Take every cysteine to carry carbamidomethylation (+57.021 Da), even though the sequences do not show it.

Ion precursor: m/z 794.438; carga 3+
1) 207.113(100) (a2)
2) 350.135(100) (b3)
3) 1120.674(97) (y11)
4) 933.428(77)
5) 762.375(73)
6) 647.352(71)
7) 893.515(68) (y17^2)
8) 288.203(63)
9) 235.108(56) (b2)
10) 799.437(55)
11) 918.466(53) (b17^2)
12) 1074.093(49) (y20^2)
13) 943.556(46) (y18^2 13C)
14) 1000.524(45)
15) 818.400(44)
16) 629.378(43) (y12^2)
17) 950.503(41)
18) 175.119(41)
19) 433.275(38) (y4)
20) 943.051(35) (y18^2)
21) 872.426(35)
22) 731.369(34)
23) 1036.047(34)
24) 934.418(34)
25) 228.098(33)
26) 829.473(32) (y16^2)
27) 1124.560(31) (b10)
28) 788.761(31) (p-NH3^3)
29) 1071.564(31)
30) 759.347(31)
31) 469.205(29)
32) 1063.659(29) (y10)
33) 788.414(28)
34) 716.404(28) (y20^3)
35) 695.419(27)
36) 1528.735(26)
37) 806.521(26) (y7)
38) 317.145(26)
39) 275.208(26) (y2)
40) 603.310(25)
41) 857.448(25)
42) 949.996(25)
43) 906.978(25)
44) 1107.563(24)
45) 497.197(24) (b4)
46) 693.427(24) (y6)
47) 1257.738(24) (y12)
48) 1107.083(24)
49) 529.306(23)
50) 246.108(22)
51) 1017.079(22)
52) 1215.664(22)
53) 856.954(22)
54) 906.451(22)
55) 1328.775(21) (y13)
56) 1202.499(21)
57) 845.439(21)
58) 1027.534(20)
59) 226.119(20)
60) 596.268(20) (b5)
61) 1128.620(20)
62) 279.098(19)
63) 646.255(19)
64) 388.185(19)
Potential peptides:
#1 AYDFVKETVAHGGTVLFIGTKK	good, 90%
Chemical formula: C111H173N27O31; Theoretical neutral mass: 2380.2791 Da; Matched intensity: 43%; Backbone bonds with an ion: 14 of 21; From protein: Small ribosomal subunit protein uS2 (rpsB, Q0RDQ4); Precursor neutral mass: 2380.292 Da; Residues the ladder does not order: A1-Y2, E7-V9, G13-V15, G19-T20

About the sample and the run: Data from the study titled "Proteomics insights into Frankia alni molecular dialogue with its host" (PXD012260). The sample derives from Frankia alni ACN14a. Sample details: strain: ACN14a. The protease here was trypsin. For these measurements the instrument was Q Exactive.